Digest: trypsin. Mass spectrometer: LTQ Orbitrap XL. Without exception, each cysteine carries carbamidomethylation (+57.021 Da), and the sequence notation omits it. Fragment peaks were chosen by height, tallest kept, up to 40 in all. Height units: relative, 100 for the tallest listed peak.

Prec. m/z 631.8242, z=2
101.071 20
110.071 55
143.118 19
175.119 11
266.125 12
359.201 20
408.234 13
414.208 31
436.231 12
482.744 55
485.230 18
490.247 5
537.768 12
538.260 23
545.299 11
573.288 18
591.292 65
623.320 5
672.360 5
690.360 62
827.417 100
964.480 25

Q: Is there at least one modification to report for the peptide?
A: No, there is none to report.

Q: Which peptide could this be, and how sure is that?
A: GIQHHVTMPSR [confident]

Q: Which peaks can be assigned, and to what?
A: {"827.417": "y7", "591.292": "y5", "690.360": "y6", "110.071": "H immonium", "482.744": "y8^2", "414.208": "y7^2", "964.480": "y8", "538.260": "y9-17^2", "359.201": "y3", "101.071": "Q immonium", "143.118": "a2", "573.288": "b5", "408.234": "a4", "537.768": "y9-18^2", "436.231": "b4", "266.125": "internal-QH", "175.119": "y1", "490.247": "y4", "623.320": "precursor-17^2", "672.360": "b6"}

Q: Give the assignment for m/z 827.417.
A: Peak at m/z 827.417, assigned y7: the last 7 residues (HVTMPSR), charge 1+.

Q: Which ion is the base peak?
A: The peak at m/z 827.417 comes from y7, that is, the last 7 residues (HVTMPSR), charge 1+.

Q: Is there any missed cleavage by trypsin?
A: No missed sites.

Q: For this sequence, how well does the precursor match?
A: By calculation the m/z is 631.8248, which means an error of -0.9 ppm.